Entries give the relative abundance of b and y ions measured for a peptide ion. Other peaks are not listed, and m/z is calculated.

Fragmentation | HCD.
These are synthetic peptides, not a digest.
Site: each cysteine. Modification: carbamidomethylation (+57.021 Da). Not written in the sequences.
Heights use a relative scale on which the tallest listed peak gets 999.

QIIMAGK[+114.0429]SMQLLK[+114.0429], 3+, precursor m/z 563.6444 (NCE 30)
242.150 | 210 b2
261.156 | 999 y1
355.234 | 100 b3
374.240 | 440 y2
486.274 | 30 b4
487.324 | 150 y3
537.775 | 30 b9++
538.300 | 70 y7++
557.312 | 30 b5
602.329 | 70 y9++
615.382 | 30 y4
667.850 | 70 y10++
724.392 | 30 y11++
746.423 | 50 y5
833.455 | 80 y6
943.503 | 90 b8
1074.543 | 70 b9
1132.614 | 40 y8
1203.651 | 30 y9

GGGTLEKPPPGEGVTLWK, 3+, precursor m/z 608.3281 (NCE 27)
115.050 | 43 b2
147.113 | 130 y1
172.072 | 43 b3
273.119 | 188 b4
333.192 | 87 y2
370.701 | 43 b8++
386.203 | 72 b5
419.227 | 58 b9++
446.276 | 29 y3
467.753 | 29 b10++
493.769 | 87 y9++
515.246 | 58 b6
542.295 | 261 y10++
547.324 | 87 y4
560.785 | 29 b12++
589.296 | 14 b13++
590.822 | 999 y11++
643.341 | 72 b7
646.392 | 14 y5
654.869 | 391 y12++
689.354 | 29 b15++
703.414 | 159 y6
719.390 | 594 y13++
740.394 | 101 b8
775.932 | 709 y14++
826.456 | 130 y15++
832.456 | 58 y7
854.967 | 72 y16++
883.478 | 29 y17++
889.478 | 188 y8
986.531 | 348 y9
991.521 | 14 b11
1083.583 | 72 y10
1180.636 | 232 y11

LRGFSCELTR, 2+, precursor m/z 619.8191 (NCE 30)
175.119 | 549 y1
270.192 | 210 b2
276.167 | 80 y2
389.251 | 290 y3
425.697 | 70 b7++
474.282 | 30 b4
482.239 | 20 b8++
518.293 | 60 y4
532.763 | 90 b9++
561.314 | 20 b5
563.277 | 130 y9++
678.324 | 90 y5
721.345 | 70 b6
765.356 | 240 y6
850.388 | 539 b7
912.424 | 120 y7
963.472 | 260 b8
969.446 | 999 y8
1064.519 | 240 b9

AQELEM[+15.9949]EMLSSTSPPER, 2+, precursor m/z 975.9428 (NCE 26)
175.119 | 50 y1
200.103 | 120 b2
329.146 | 270 b3
442.230 | 60 b4
498.267 | 999 y4
571.272 | 60 b5
585.299 | 260 y5
686.347 | 160 y6
773.379 | 310 y7
811.874 | 40 y14++
847.350 | 60 b7
860.411 | 559 y8
876.395 | 140 y15++
973.495 | 330 y9
978.391 | 140 b8
1091.475 | 150 b9
1104.535 | 180 y10
1178.507 | 60 b10
1233.578 | 240 y11
1380.613 | 200 y12
1509.656 | 250 y13

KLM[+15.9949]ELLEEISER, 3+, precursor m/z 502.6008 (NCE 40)
175.119 | 559 y1
195.114 | 30 b3++
196.100 | 10 y3++
242.186 | 50 b2
252.642 | 30 y4++
259.636 | 20 b4++
304.162 | 140 y2
389.222 | 70 b3
391.194 | 999 y3
504.278 | 569 y4
518.264 | 270 b4
631.348 | 280 b5
633.320 | 400 y5
744.432 | 50 b6
762.363 | 270 y6
873.475 | 30 b7
875.447 | 30 y7
1002.518 | 20 b8

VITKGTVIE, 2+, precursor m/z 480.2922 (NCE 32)
148.060 | 999 y1
213.160 | 270 b2
261.145 | 370 y2
314.207 | 50 b3
350.224 | 10 b7++
442.302 | 40 b4
499.324 | 160 b5
518.282 | 20 y5
600.372 | 509 b6
646.377 | 70 y6
699.440 | 639 b7
747.425 | 579 y7
812.524 | 50 b8
860.509 | 80 y8

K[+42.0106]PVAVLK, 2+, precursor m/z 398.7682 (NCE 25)
147.113 | 240 y1
260.197 | 110 y2
268.166 | 120 b2
313.715 | 150 y6++
359.265 | 40 y3
367.234 | 260 b3
430.302 | 130 y4
438.271 | 80 b4
529.371 | 210 y5
537.340 | 230 b5
626.424 | 999 y6
650.424 | 130 b6

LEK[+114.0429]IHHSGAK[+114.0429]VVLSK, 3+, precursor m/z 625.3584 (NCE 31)
147.113 | 180 y1
234.145 | 300 y2
243.134 | 210 b2
347.229 | 120 y3
436.741 | 50 b6++
446.297 | 90 y4
480.257 | 80 b7++
485.272 | 200 b3
501.801 | 60 y9++
508.767 | 30 b8++
544.286 | 40 b9++
545.366 | 70 y5
570.330 | 300 y10++
598.356 | 50 b4
638.860 | 360 y11++
665.355 | 140 b10++
695.402 | 290 y12++
714.889 | 150 b11++
735.415 | 170 b5
764.423 | 290 b12++
816.471 | 999 y13++
820.965 | 170 b13++
858.541 | 30 y7
864.481 | 100 b14++
872.474 | 160 b6
880.992 | 579 y14++
915.562 | 120 y8
1002.594 | 220 y9
1139.653 | 80 y10

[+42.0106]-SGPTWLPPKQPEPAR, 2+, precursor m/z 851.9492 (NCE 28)
175.119 | 20 y1
284.124 | 20 b3
343.209 | 70 y3
385.172 | 170 b4
461.759 | 20 y8++
510.285 | 400 y9++
566.827 | 30 y10++
569.304 | 80 y5
571.251 | 90 b5
659.867 | 10 y11++
684.335 | 50 b6
697.363 | 30 y6
758.917 | 30 y13++
787.428 | 40 y14++
922.510 | 90 y8
1019.563 | 999 y9
1132.647 | 130 y10
1134.594 | 10 b10
1318.727 | 30 y11
1360.690 | 20 b12

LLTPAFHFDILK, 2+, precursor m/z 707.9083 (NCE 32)
147.113 | 320 y1
227.175 | 999 b2
260.197 | 160 y2
328.223 | 230 b3
373.281 | 100 y3
386.721 | 40 y6++
460.255 | 90 y7++
488.308 | 70 y4
495.774 | 90 y8++
544.300 | 849 y9++
578.313 | 10 b10++
594.824 | 390 y10++
634.856 | 20 b11++
635.376 | 190 y5
651.366 | 10 y11++
772.435 | 250 y6
780.440 | 10 b7
919.504 | 220 y7
990.541 | 150 y8
1042.536 | 100 b9
1087.594 | 689 y9
1155.620 | 30 b10
1188.641 | 180 y10
1268.704 | 20 b11
1301.725 | 20 y11

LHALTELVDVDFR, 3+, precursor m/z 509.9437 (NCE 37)
175.119 | 80 y1
251.150 | 150 b2
322.187 | 999 y2
435.271 | 60 b4
437.214 | 100 y3
536.283 | 120 y4
651.310 | 340 y5
665.362 | 190 b6
750.378 | 80 y6
778.446 | 60 b7

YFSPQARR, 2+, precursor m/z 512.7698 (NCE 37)
175.119 | 999 y1
311.139 | 400 b2
314.188 | 380 y5++
357.704 | 490 y6++
398.171 | 100 b3
431.238 | 240 y7++
530.316 | 90 y4
627.369 | 240 y5
714.401 | 290 y6
861.469 | 110 y7